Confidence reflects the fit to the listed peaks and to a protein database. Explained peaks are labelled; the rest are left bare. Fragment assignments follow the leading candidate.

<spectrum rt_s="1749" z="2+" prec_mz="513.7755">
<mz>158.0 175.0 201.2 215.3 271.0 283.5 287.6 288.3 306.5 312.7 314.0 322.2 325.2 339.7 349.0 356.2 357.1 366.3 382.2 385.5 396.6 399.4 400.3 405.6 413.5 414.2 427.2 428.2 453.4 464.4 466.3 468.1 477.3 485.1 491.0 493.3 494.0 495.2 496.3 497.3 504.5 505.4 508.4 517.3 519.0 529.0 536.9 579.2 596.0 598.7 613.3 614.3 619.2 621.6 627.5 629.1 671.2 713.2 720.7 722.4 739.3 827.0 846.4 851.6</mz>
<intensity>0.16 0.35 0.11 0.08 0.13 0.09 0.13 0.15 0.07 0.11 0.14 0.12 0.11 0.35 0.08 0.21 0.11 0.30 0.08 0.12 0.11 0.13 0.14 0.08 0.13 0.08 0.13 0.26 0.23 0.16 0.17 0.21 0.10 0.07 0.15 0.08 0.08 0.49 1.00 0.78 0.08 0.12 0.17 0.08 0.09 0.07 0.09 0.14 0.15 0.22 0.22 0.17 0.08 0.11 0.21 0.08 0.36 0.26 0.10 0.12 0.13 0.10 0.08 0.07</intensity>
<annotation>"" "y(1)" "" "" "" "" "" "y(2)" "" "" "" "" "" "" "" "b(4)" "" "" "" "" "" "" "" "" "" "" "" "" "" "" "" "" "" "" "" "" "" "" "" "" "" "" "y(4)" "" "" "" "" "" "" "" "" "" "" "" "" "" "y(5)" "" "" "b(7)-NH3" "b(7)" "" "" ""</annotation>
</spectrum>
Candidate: GLNAYGYLR [99%]
Formula: C47H71N13O13 | Theoretical neutral mass: 1025.5294 Da | Protein match: Peptide chain release factor 2 (prfB, A0A2T5IMI8) | Species: Trichococcus patagoniensis | Observed mass: 1025.536 Da

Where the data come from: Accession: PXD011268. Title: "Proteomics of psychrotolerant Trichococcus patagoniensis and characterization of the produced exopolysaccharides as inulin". The sample derives from Trichococcus patagoniensis. Digested with trypsin. Instrument = LTQ Orbitrap; fragmentation = CID. Fragment tolerance: 0.5 m/z.